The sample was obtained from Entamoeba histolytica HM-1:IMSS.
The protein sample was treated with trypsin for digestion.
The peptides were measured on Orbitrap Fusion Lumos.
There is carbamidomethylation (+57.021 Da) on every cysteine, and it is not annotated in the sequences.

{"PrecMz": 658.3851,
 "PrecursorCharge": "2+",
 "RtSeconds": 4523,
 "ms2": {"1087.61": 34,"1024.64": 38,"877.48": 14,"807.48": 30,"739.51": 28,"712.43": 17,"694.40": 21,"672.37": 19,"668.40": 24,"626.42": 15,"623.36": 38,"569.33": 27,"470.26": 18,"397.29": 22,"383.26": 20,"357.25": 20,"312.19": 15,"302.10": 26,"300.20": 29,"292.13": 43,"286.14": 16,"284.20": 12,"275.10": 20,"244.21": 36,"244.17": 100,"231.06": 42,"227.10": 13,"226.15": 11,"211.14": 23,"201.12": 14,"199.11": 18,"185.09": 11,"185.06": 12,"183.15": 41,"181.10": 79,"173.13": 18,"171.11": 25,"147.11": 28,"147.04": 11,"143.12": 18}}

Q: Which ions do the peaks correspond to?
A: 147.11 (y1 +K) | 244.17 (y2 +P) | 357.25 (y3 +I) | 626.42 (y6 +AVV) | 739.51 (y7 +L) | 1024.64 (y10 +DGI) | 292.13 (b2 +YQ) | 226.15 (y2-H2O) | 275.10 (b2-NH3) | 284.20 (internal GIL) | 286.14 (internal DGI) | 383.26 (internal LAVV)

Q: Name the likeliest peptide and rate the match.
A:
  YQDGILAVVIPK | 0.99

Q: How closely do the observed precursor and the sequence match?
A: From the calculated m/z, 658.3846, an error of +0.7 ppm follows.

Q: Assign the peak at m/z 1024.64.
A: m/z 1024.64 represents y10, namely the last 10 residues (DGILAVVIPK), charge 1+.